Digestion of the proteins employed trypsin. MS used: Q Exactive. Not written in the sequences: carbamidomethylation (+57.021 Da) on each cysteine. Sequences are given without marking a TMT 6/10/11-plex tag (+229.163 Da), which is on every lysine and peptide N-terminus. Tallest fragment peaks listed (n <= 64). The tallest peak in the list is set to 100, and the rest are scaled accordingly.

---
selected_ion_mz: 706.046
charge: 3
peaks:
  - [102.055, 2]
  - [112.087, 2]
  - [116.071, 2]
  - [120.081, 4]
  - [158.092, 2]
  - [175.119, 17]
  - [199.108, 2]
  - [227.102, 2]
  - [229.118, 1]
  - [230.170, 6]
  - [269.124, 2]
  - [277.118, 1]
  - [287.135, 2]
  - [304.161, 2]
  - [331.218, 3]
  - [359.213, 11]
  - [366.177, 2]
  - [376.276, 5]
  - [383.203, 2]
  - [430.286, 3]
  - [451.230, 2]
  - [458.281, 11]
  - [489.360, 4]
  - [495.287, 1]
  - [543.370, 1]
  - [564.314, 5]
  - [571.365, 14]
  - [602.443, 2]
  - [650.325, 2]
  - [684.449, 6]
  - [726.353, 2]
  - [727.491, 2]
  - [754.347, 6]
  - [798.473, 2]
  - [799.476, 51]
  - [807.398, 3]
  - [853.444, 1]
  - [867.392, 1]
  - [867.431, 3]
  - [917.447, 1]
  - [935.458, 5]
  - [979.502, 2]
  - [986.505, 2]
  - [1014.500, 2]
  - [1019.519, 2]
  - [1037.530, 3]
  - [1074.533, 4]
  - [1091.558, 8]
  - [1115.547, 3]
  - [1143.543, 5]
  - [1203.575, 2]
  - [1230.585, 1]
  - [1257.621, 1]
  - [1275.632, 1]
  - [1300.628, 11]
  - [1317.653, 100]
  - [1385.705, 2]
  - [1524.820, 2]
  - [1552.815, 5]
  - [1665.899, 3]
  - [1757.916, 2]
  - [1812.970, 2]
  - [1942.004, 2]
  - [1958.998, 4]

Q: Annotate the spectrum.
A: [(175.119, "y1 +R"), (304.161, "y2 +E"), (451.230, "y3 +F"), (564.314, "y4 +L"), (807.398, "y6 +NE"), (935.458, "y7 +Q"), (1091.558, "y8 +R"), (1317.653, "y10 +PE"), (1757.916, "y14"), (359.213, "b1 +E"), (458.281, "b2 +V"), (571.365, "b3 +L"), (684.449, "b4 +L"), (799.476, "b5 +D"), (1552.815, "b11"), (1665.899, "b12 +L"), (1812.970, "b13 +F"), (1942.004, "b14 +E"), (158.092, "y1-NH3"), (287.135, "y2-NH3"), (917.447, "y7-H2O"), (1074.533, "y8-NH3"), (1203.575, "y9-NH3"), (1300.628, "y10-NH3"), (650.325, "y10-H2O++"), (331.218, "a1"), (430.286, "a2"), (543.370, "a3"), (1524.820, "a11"), (199.108, "internal PE-CO"), (227.102, "internal PE"), (229.118, "internal LD"), (277.118, "internal FE"), (383.203, "internal PER"), (754.347, "internal PERQNE"), (102.055, "imm E"), (112.087, "imm R-NH3"), (120.081, "imm F"), (230.170, "whole tag")]

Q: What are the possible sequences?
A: EVLLDPERQNELFER (confidence 99%)

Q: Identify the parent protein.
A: NAD(P)/FAD-dependent oxidoreductase (G0004_08445, A0A6B3IPP6), residues 756 to 770 (not unique: other genes encoding it, 8).

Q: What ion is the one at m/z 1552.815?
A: Peak m/z 1552.815 -> b11: the first 11 residues (EVLLDPERQNE), charge 1+.

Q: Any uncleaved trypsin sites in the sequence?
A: The count is 1, after R8.